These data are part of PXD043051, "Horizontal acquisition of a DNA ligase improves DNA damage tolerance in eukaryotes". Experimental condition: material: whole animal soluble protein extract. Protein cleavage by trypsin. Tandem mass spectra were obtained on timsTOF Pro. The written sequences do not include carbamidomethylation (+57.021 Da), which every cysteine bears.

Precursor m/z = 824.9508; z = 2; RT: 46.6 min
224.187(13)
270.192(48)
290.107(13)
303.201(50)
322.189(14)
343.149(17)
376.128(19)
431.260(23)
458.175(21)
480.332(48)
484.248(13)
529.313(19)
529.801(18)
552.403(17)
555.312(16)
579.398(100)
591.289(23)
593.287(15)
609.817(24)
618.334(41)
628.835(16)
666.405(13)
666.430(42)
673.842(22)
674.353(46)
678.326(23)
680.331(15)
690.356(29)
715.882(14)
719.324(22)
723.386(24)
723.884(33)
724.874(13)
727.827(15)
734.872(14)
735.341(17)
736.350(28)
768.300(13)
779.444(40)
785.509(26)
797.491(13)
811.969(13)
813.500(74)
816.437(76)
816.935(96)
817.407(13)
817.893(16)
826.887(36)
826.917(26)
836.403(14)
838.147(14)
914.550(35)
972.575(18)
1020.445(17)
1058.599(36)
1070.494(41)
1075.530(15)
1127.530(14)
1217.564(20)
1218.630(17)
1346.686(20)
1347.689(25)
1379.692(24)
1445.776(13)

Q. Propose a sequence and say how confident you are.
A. RIPLVSFTGSCQVGK (confidence 99%)

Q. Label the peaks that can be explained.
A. 579.40 -> b5 | 816.94 -> p-NH3++ 13C | 816.44 -> p-NH3++ | 813.50 -> b7 | 303.20 -> y3 | 270.19 -> b2 | 480.33 -> b4 | 666.43 -> b6 | 1070.49 -> y10 | 1058.60 -> b10 | 914.55 -> b8 | 723.88 -> b13++ 13C | 690.36 -> y13++ | 1347.69 -> b12 13C | 609.82 -> b11++ | 723.39 -> b13++ | 1379.69 -> y13 | 431.26 -> y4 | 678.33 -> y6 | 591.29 -> y5 | 673.84 -> b12++ | 1346.69 -> b12 | 376.13 -> int SCQ | 529.80 -> b10++ | 735.34 -> y7 | 1218.63 -> b11 | 836.40 -> y8 | 1445.78 -> b13

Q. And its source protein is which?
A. Aldehyde dehydrogenase domain-containing protein (EDS130_LOCUS41485, A0A815RWS8, Adineta ricciae), residues 268 to 282 (shared; other genes: 4).

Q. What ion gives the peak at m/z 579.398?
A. What appears at m/z 579.398 is b5, namely the first 5 residues (RIPLV), charge 1+.

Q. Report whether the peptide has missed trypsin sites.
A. 1 left uncut: after R1.

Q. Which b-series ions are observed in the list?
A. b2, b4, b5, b6, b7, b8, b10, b11, b12 and b13.